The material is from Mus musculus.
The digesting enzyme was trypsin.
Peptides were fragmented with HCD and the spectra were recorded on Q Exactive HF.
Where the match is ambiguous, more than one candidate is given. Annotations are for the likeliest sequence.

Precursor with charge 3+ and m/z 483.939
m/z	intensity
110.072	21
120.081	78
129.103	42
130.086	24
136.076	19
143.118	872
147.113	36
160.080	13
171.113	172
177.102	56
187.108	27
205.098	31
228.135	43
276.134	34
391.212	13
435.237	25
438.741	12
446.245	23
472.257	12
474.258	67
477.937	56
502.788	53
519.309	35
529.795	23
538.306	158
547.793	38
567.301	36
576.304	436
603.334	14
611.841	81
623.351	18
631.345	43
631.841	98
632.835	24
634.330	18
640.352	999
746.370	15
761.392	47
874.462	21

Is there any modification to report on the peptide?
The answer is no.

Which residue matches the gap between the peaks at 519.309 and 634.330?
The match is aspartate (D): gap 115.021, residue mass 115.027.

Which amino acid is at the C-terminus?
Lysine (K)

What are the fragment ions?
y1 +K: 147.113
y4 +LCR: 519.309
y5 +D: 634.330
y8++ +ITR: 502.788
y9++ +A: 538.306
y10++ +F: 611.841
y11++ +G: 640.352
b2 +GI: 171.113
b3 +G: 228.135
b5 +FA: 446.245
y1-H2O: 129.103
y1-NH3: 130.086
y7-NH3: 874.462
y9-NH3++: 529.795
y11-H2O++: 631.345
y11-NH3++: 631.841
a2: 143.118
precursor-H2O+++: 477.937
int. GF-CO: 177.102
int. GF: 205.098
int. GFA: 276.134
F immonium: 120.081

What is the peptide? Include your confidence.
GIGFAITRDLCRK (prob. 99%)

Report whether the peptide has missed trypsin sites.
The enzyme failed to cut after R8 and R12, giving a count of 2.